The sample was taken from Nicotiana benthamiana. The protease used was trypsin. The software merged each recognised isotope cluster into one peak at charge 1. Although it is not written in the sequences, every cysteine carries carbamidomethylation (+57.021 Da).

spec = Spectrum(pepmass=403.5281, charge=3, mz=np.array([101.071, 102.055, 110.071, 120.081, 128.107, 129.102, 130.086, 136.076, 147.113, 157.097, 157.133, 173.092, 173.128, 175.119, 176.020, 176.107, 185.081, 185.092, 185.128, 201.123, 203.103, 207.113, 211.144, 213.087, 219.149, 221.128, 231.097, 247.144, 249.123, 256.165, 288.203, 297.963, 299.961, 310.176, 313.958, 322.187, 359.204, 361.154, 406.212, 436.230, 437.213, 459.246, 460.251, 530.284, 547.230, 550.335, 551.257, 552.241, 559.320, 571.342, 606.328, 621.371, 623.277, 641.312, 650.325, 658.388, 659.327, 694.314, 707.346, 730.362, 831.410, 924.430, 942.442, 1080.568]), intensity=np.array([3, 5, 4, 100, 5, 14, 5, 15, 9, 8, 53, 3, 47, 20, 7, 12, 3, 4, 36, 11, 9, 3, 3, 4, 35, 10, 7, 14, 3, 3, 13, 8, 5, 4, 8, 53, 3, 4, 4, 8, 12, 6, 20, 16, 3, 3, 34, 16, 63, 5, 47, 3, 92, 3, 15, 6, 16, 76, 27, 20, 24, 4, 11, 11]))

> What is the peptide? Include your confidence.
FTETAEAHFR 99%

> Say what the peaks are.
| m/z | ion |
|---|---|
| 175.12 | y1 |
| 322.19 | y2 |
| 459.25 | y3 |
| 530.28 | y4 |
| 659.33 | y5 |
| 730.36 | y6 |
| 831.41 | y7 |
| 249.12 | b2 |
| 641.31 | y5-H2O |
| 942.44 | y8-H2O |
| 221.13 | a2 |
| 102.06 | imm E |
| 110.07 | imm H |
| 120.08 | imm F |